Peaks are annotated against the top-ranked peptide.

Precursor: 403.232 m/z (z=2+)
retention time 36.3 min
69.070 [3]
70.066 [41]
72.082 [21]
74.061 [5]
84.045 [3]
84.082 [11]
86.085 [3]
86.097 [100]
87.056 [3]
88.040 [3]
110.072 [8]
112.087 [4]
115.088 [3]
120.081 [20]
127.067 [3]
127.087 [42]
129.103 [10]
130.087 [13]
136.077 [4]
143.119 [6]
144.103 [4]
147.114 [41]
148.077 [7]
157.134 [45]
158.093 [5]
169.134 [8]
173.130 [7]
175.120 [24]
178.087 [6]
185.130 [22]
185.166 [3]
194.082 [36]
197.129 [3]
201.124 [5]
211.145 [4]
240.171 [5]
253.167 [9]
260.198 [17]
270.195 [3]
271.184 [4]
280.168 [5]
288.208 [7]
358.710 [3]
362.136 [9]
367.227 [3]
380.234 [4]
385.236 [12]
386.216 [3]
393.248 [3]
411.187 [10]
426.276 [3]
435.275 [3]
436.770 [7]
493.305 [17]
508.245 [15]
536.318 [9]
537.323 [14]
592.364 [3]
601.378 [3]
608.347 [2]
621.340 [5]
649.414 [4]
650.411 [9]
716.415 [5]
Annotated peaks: y1 +K = 147.114, y2 +I = 260.198, y3 +C[Trioxidation] = 411.187, y4 +P = 508.245, y5 +L = 621.340, b2 +AI = 185.130, y1-H2O = 129.103, y1-NH3 = 130.087, a2 = 157.134, internal LP = 211.145, immonium P = 70.066, immonium K-NH3 = 84.082, immonium L/I = 86.097
Peptide call: AILPC[Trioxidation]IK
Reliability: 45%
Other candidates: AIIPC[Trioxidation]IK (prob. 45%)

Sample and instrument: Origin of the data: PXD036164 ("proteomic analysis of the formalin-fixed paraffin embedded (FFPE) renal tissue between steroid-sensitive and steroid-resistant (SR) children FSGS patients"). Derived from Homo sapiens. Experimental condition: material: kidney biopsy, formalin-fixed paraffin-embedded; clinical group: focal segmental glomerulosclerosis (children). For digestion, trypsin was used. Spectra were acquired by HCD fragmentation; the instrument was Q Exactive HF.